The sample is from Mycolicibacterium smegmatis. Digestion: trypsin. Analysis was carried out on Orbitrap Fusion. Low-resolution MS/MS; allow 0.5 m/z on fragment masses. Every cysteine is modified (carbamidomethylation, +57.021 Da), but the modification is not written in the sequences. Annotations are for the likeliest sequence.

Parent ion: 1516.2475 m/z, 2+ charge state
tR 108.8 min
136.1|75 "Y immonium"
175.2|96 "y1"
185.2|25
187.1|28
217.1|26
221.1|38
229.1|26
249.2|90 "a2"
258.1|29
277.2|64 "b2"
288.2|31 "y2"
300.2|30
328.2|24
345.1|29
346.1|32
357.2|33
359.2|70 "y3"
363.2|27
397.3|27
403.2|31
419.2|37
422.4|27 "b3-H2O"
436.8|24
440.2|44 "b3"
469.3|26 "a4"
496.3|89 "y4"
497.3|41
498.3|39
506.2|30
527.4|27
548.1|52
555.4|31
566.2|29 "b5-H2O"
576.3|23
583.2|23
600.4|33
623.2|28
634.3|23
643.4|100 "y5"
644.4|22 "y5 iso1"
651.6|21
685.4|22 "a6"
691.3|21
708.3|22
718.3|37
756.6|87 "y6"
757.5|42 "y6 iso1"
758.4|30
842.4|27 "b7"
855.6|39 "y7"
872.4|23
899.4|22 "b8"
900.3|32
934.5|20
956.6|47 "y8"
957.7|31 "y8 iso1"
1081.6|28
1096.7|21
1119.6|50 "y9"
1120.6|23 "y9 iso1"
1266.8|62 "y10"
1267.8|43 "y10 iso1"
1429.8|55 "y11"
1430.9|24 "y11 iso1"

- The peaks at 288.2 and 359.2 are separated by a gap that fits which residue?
  The step is 71.0; alanine (A) has residue mass 71.0 and matches it.

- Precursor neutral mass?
  With 1.00728 as the proton mass, (m/z − 1.00728) × 2 = 3030.480 Da.

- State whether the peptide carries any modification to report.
  No, none.

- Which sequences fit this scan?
  1) IYYGSEEGIDFTNIYFYTVLFHALR | 99%

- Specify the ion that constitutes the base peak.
  The m/z 643.4 peak is y5, meaning the last 5 residues (FHALR), charge 1+.

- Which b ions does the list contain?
  b2, b3, b7 and b8.

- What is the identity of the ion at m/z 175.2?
  m/z 175.2: y1, the last residue (R), charge 1+.

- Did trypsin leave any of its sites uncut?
  There are none.